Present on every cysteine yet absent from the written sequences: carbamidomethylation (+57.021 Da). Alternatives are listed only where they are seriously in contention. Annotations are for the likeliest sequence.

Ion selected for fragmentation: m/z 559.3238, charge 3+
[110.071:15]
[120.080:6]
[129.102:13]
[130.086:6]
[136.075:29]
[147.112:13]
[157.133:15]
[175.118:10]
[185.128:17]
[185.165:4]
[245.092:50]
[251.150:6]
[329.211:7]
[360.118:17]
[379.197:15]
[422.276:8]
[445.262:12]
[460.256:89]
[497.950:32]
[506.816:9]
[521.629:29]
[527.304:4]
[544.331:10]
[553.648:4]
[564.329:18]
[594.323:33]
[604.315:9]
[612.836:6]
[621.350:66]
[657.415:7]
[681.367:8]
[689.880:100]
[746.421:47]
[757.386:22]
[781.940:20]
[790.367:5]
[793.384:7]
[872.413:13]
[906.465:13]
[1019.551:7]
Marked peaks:
m/z 175.12: y1 +R
m/z 445.26: y4 +GGR
m/z 544.33: y5 +V
m/z 657.42: y6 +L
m/z 329.21: y6²⁺
m/z 506.82: y9²⁺ +ELI
m/z 564.33: y10²⁺ +D
m/z 621.35: y11²⁺ +N
m/z 689.88: y12²⁺ +H
m/z 460.26: y12³⁺
m/z 746.42: y13²⁺ +I
m/z 497.95: y13³⁺
m/z 781.94: y14²⁺ +A
m/z 521.63: y14³⁺
m/z 185.13: b2 +IA
m/z 793.38: b7
m/z 906.47: b8 +L
m/z 1019.55: b9 +I
m/z 527.30: y5-NH3
m/z 612.84: y11-NH3²⁺
m/z 681.37: y12-NH3²⁺
m/z 157.13: a2
m/z 553.65: p-NH3³⁺
m/z 251.15: int(IH)
m/z 110.07: imm H
Proposed peptides:
1. IAIHNDELILVGGRR | 99%
Molecular formula: C73H126N24O21 | Cleavages seen: 12 of 14 | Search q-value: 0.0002 | Taxon: Prevotella intermedia | Measured neutral mass: 1674.950 Da | Specificity: one end was not made by the enzyme | Residues the ladder does not order: G12-R14

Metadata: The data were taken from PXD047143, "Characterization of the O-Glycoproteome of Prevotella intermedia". The sample is from Prevotella intermedia ATCC 25611 = DSM 20706. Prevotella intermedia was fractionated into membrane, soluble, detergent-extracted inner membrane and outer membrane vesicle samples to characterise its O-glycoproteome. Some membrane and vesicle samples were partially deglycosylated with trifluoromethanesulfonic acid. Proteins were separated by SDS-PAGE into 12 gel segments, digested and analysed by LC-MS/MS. Enzyme used for proteolysis: trypsin. Instrument used: Orbitrap Fusion Lumos.